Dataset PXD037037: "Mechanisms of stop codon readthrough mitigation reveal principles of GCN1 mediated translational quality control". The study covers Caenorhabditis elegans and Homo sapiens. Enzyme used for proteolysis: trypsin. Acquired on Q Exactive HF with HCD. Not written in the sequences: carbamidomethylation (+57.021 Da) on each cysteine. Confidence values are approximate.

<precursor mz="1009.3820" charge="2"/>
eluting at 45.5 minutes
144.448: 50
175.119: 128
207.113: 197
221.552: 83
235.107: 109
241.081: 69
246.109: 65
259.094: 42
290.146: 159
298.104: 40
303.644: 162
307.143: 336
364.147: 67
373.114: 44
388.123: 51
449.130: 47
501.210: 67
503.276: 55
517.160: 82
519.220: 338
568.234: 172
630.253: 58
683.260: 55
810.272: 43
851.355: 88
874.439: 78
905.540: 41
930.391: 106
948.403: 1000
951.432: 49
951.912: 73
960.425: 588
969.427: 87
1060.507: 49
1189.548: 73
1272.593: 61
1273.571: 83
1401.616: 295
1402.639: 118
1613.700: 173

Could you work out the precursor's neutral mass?
2016.749 Da, the result of (m/z minus 1.00728) times 2.

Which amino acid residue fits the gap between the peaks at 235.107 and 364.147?
The difference is 129.040, which corresponds to glutamate (E), residue mass 129.043.

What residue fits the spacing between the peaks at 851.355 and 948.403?
The interval measures 97.048 and matches proline (P), residue mass 97.053.

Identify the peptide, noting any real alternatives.
#1 SFEEEM[+15.9949]EGDPPADYDDR: 99%

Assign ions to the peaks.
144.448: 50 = unassigned
175.119: 128 = y1
207.113: 197 = a2
221.552: 83 = unassigned
235.107: 109 = b2
241.081: 69 = unassigned
246.109: 65 = unassigned
259.094: 42 = unassigned
290.146: 159 = y2
298.104: 40 = unassigned
303.644: 162 = unassigned
307.143: 336 = unassigned
364.147: 67 = b3
373.114: 44 = unassigned
388.123: 51 = unassigned
449.130: 47 = internal-M[+15.9949]EGD
501.210: 67 = unassigned
503.276: 55 = unassigned
517.160: 82 = unassigned
519.220: 338 = unassigned
568.234: 172 = y4
630.253: 58 = unassigned
683.260: 55 = y5
810.272: 43 = unassigned
851.355: 88 = y7
874.439: 78 = unassigned
905.540: 41 = unassigned
930.391: 106 = y8-H2O
948.403: 1000 = y8
951.432: 49 = unassigned
951.912: 73 = unassigned
960.425: 588 = unassigned
969.427: 87 = unassigned
1060.507: 49 = unassigned
1189.548: 73 = unassigned
1272.593: 61 = unassigned
1273.571: 83 = unassigned
1401.616: 295 = unassigned
1402.639: 118 = unassigned
1613.700: 173 = unassigned

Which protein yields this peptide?
Exostosin-like 3 (EXTL3, O43909, Homo sapiens), residues 362 to 378.

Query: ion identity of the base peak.
The annotation at m/z 948.403 is y8, which stands for the last 8 residues (PPADYDDR), charge 1+.

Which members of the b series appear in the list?
b2 and b3.